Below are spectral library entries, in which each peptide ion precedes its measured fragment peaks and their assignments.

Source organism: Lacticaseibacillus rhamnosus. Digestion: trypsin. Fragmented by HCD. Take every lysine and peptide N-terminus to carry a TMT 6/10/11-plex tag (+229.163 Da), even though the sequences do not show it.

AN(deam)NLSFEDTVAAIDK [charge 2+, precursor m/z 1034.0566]
x=113.967 y=82
x=114.896 y=108
x=114.952 y=88
x=122.785 y=73
x=122.809 y=226
x=122.821 y=104
x=143.932 y=73
x=151.620 y=143
x=151.996 y=122
x=152.117 y=79
x=187.144 y=83
x=191.870 y=113
x=191.888 y=233
x=191.898 y=137
x=228.884 y=365
x=228.900 y=115
x=230.158 y=85
x=230.170 y=469 cleaved tag
x=248.583 y=105
x=250.634 y=250
x=301.206 y=150 b1
x=320.687 y=95
x=330.161 y=79
x=331.380 y=88
x=376.276 y=612 y1
x=377.308 y=75
x=409.648 y=74
x=416.234 y=1000 b2
x=477.189 y=123
x=487.105 y=91
x=487.217 y=152
x=487.263 y=125
x=491.242 y=355
x=491.301 y=140 y2
x=530.277 y=99 b3
x=604.386 y=99 y3
x=643.365 y=98 b4
x=675.428 y=176 y4
x=735.868 y=97
x=746.466 y=84 y5
x=756.595 y=82
x=760.561 y=90
x=761.247 y=164
x=761.335 y=245
x=761.506 y=78
x=767.502 y=188
x=767.592 y=382
x=946.575 y=246 y7
x=1002.573 y=226
x=1003.073 y=991
x=1025.044 y=119 parent-H2O^2
x=1061.603 y=110 y8
x=1121.527 y=174 b8
x=1325.458 y=171
x=1353.364 y=132
x=1427.954 y=133
x=1651.872 y=267 y13
x=1691.834 y=152 b14
x=1747.144 y=92
x=1827.743 y=86
x=1908.978 y=110
x=1909.989 y=190
P(correct): 99%

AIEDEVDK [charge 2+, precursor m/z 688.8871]
x=122.831 y=46
x=122.842 y=61
x=135.517 y=46
x=151.630 y=46
x=151.641 y=52
x=151.655 y=66
x=175.156 y=54
x=176.160 y=76
x=190.340 y=44
x=191.872 y=40
x=191.901 y=47
x=191.937 y=58
x=191.950 y=52
x=228.895 y=88
x=230.170 y=691 cleaved tag
x=248.615 y=50
x=250.677 y=90
x=250.691 y=56
x=250.706 y=59
x=273.212 y=97 a1
x=301.207 y=306 b1
x=376.276 y=586 y1
x=386.296 y=58 a2
x=414.290 y=170 b2
x=434.299 y=51
x=463.311 y=39
x=470.820 y=41
x=487.256 y=40
x=487.303 y=96
x=491.302 y=180 y2
x=491.389 y=45
x=491.440 y=40
x=542.331 y=113
x=590.370 y=118 y3
x=658.360 y=402 b4
x=670.802 y=118
x=671.305 y=119
x=679.884 y=105 parent-H2O^2
x=680.383 y=110 parent-H2O^2 isotope
x=719.414 y=218 y4
x=761.355 y=97
x=761.439 y=49
x=767.489 y=39
x=767.700 y=183
x=767.880 y=50
x=787.405 y=203 b5
x=834.440 y=132 y5
x=886.467 y=65 b6
x=963.485 y=137 y6
x=1001.499 y=372 b7
x=1019.510 y=60
x=1036.823 y=41
x=1076.563 y=138 y7
x=1098.347 y=38
x=1147.603 y=142
x=1169.595 y=40
x=1201.614 y=63
x=1202.622 y=121
x=1218.644 y=453
x=1219.645 y=1000
x=1221.666 y=107
x=1266.467 y=51
x=1325.552 y=79
x=1353.510 y=65
P(correct): 99%